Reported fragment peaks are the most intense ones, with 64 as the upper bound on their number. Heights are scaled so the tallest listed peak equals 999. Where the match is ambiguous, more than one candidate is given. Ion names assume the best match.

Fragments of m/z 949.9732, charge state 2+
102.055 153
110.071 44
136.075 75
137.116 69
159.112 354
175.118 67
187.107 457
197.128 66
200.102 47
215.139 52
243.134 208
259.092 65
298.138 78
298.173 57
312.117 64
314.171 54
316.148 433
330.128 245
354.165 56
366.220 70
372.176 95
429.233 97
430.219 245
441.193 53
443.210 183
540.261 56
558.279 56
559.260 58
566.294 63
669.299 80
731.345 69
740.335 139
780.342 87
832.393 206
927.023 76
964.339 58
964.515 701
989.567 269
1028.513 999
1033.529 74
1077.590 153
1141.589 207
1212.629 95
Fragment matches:
imm(E): 102.06
y(1)-H2O: 137.12
a(2): 159.11
b(2): 187.11
int. PV: 197.13
int. EL-CO: 215.14
int. EL: 243.13
int. EE: 259.09
b(3)-H2O: 298.14
int. PVT: 298.17
int. EEA-H2O: 312.12
int. EAL: 314.17
b(3): 316.15
int. EEA: 330.13
int. ELE-H2O: 354.17
y(4)-CH4SO: 366.22
int. ELE: 372.18
b(4): 429.23
y(4): 430.22
int. LEEA: 443.21
b(5)-H2O: 540.26
b(5): 558.28
y(5): 559.26
b(6)-H2O: 669.30
y(7): 731.35
y(8): 832.39
y(10)-CH4SO: 964.52
y(10): 1028.51
y(11): 1141.59
y(12): 1212.63
Candidate sequences:
#1 SVELEEALPVTTAEGM(+15.99)AK(+8.01) (probable, 90%)
Formula: C74[13C]6H135N17[15N]2O31S
Precursor mass error: -6.1 ppm
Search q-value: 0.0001
Protein match: Histone H1.10 (H1-10, Q92522)

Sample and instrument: The sample was sourced from Homo sapiens. Conditions of this sample: strain: HEK293T; material: nuclear extract pull-down; extract: mononucleosome pull-down, in-gel digest; bait: H2AK119ub1 mononucleosome and unmodified H2A mononucleosome mixed. The protein sample was treated with trypsin for digestion. How were the spectra acquired? On Q Exactive, using HCD.